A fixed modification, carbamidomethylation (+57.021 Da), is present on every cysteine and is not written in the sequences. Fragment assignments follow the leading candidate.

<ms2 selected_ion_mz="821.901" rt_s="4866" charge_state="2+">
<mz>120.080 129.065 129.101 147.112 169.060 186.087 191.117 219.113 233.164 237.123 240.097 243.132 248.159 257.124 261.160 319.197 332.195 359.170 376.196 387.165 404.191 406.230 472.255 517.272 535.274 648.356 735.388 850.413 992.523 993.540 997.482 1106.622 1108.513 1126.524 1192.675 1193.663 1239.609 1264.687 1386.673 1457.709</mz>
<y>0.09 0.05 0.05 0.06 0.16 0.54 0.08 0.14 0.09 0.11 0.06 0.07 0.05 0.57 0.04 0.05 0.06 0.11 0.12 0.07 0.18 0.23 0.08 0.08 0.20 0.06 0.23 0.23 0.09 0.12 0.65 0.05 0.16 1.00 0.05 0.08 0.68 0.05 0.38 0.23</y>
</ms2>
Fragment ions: {"120.08": "F immonium", "129.10": "y1-H2O", "147.11": "y1", "169.06": "b2-NH3", "186.09": "b2", "191.12": "internal AF-CO", "219.11": "internal AF", "233.16": "internal FI-CO", "240.10": "b3-NH3", "243.13": "internal IE", "248.16": "y2", "257.12": "b3", "261.16": "internal FI", "319.20": "y3", "332.20": "internal AFI", "376.20": "a4", "387.17": "b4-NH3", "404.19": "b4", "406.23": "y4", "517.27": "b5", "535.27": "y5", "648.36": "y6", "735.39": "y7", "850.41": "y8", "997.48": "y9", "1126.52": "y10", "1239.61": "y11", "1386.67": "y12", "1457.71": "y13"}
Matches:
- GQAFIEFDSIESATK, probability 99%
Formula: C73H111N17O26
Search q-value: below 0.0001
Protein's organism: Toxoplasma gondii
Residues whose order the peaks leave open: G1-Q2

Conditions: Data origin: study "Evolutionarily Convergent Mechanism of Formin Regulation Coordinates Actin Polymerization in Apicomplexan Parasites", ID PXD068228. The sample was prepared from Toxoplasma gondii ME49. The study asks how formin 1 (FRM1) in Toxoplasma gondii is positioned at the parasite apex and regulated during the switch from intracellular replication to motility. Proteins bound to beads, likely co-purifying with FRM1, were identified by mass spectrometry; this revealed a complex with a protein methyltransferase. Sample details: strain: ME49; extract: in-gel tryptic digest. For digestion, trypsin was used. Analysis was carried out on Orbitrap Eclipse.